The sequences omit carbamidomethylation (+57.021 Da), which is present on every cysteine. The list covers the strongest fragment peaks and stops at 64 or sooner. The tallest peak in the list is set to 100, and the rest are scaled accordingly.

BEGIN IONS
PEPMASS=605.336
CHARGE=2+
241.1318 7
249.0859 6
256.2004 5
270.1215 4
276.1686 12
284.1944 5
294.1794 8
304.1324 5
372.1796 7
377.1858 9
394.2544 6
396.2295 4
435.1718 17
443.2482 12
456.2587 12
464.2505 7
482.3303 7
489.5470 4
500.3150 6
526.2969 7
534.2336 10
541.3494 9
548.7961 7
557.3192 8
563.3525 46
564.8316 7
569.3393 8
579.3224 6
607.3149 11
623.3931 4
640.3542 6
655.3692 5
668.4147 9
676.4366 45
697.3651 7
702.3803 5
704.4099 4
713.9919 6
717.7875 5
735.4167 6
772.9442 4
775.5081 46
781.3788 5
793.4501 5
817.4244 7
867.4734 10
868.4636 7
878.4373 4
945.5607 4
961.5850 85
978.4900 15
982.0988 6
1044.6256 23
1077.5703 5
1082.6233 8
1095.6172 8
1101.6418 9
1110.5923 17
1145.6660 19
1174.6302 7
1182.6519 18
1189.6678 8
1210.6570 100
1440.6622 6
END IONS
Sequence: TM[Oxidation]WVIGLVFK (prob. 99%)
Intensity explained: 41% | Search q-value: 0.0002 | Protein's organism: Mus musculus | Neutral mass: 1208.657 Da | Order not fixed by the main ion series: T1-M2, G6-L7, F9-K10
Peak labels: 249.0859 b2, 276.1686 y2-H2O, 284.1944 internal-IGL, 294.1794 y2, 435.1718 b3, 456.2587 internal-WVIG, 534.2336 b4, 563.3525 y5, 676.4366 y6, 775.5081 y7, 817.4244 b7, 961.5850 y8, 1044.6256 y9-CH4SO

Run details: The material is from Mus musculus. Digestion of the proteins employed trypsin. What were the spectra measured on? timsTOF Pro. These are deconvoluted peaks, so an ion of higher charge, the precursor included, can appear at its 1+ m/z.